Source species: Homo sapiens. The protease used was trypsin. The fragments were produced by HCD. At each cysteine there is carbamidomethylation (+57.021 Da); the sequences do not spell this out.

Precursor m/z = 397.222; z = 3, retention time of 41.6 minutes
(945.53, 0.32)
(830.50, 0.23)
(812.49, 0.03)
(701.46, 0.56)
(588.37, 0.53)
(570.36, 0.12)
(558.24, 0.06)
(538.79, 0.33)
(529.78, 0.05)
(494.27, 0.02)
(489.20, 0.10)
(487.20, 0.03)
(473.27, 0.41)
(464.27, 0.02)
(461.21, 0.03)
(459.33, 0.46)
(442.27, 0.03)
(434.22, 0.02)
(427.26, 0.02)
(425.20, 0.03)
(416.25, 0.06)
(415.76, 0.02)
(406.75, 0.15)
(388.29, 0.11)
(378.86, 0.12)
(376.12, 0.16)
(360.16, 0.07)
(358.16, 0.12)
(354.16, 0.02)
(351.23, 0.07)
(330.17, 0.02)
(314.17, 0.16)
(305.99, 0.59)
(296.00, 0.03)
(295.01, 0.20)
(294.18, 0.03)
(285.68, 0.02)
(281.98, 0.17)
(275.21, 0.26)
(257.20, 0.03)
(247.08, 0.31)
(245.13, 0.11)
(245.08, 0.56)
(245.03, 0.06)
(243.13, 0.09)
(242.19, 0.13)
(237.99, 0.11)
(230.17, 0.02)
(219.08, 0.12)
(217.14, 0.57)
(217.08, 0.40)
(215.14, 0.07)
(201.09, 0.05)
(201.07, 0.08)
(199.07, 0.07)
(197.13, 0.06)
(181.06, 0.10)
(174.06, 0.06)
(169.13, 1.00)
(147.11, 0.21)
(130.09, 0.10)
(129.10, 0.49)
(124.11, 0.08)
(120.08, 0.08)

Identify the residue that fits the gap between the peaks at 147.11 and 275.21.
The interval measures 128.10 and matches lysine (K), residue mass 128.09.

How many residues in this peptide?
Residues: 10.

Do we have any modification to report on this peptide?
Yes; deamidation on Q4.

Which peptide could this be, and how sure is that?
LMDQ[+0.9840]LEALKK, firm

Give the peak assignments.
y1-H2O (129.10) | y1-NH3 (130.09) | y1 (147.11) | internal EA (201.09) | internal Q[+0.9840]L-CO (215.14) | internal DQ[+0.9840]-CO (217.08) | a2 (217.14) | internal MD-CO (219.08) | y4++ (230.17) | internal LK (242.19) | internal Q[+0.9840]L (243.13) | internal DQ[+0.9840] (245.08) | b2 (245.13) | internal MD (247.08) | y2-H2O (257.20) | y2 (275.21) | y5-H2O++ (285.68) | internal LEA (314.17) | y6++ (351.23) | internal DQ[+0.9840]L (358.16) | b3 (360.16) | internal MDQ[+0.9840] (376.12) | y3 (388.29) | y7-H2O++ (406.75) | internal LEAL (427.26) | internal EALK (442.27) | y4 (459.33) | a4 (461.21) | y8-H2O++ (464.27) | y8++ (473.27) | internal DQ[+0.9840]LE (487.20) | b4 (489.20) | y9-H2O++ (529.78) | y9++ (538.79) | y5-H2O (570.36) | y5 (588.37) | y6 (701.46) | y7-H2O (812.49) | y7 (830.50) | y8 (945.53)

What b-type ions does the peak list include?
b2, b3 and b4.